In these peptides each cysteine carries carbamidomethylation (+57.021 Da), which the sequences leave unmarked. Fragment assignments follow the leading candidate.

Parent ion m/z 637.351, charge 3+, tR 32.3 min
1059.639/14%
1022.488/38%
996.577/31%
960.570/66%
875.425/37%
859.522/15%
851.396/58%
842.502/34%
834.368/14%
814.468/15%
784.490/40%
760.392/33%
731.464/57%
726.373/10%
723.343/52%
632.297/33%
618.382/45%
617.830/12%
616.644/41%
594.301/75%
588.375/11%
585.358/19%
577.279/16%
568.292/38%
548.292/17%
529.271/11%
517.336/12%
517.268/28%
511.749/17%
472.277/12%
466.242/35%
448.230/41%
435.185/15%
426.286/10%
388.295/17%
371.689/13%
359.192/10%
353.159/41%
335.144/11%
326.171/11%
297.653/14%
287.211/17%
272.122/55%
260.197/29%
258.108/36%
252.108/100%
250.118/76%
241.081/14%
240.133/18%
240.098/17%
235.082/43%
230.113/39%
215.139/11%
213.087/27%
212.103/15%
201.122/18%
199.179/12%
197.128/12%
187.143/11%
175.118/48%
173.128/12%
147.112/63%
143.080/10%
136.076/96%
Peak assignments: 147.112: y1, 260.197: y2, 388.295: y3, 517.336: y4, 618.382: y5, 731.464: y6, 859.522: y7, 960.570: y8, 1059.639: y9, 252.108: b2, 353.159: b3, 466.242: b4, 594.301: b5, 297.653: b5++, 723.343: b6, 851.396: b7, 842.502: y7-NH3, 472.277: y8-NH3++, 235.082: b2-NH3, 335.144: b3-H2O, 448.230: b4-H2O, 577.279: b5-NH3, 834.368: b7-NH3, 173.128: int. VT-CO, 187.143: int. TL-CO, 197.128: int. TL-H2O, 201.122: int. VT, 212.103: int. TQ-H2O, 215.139: int. TL, 230.113: int. TQ, 240.098: int. QE-H2O, 258.108: int. QE, 359.192: int. TEK
First choice: NHTLQEQVTQLTEKLK
Confidence: near certain, 99%
PTMs: none
Share of listed intensity explained: 55%
Bonds covered: 14 of 15
Protein's organism: Homo sapiens
Order not shown by the fragments: N1-H2

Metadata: Origin (species): Homo sapiens. Experimental condition: material: lung tissue; clinical group: adjacent non-tumor lung; method: label-free LC-MS/MS, Q Exactive, basic reversed-phase fractionation; fraction: bRPLC fraction 07. Peptides were produced with trypsin as the protease. Fragmentation technique: HCD.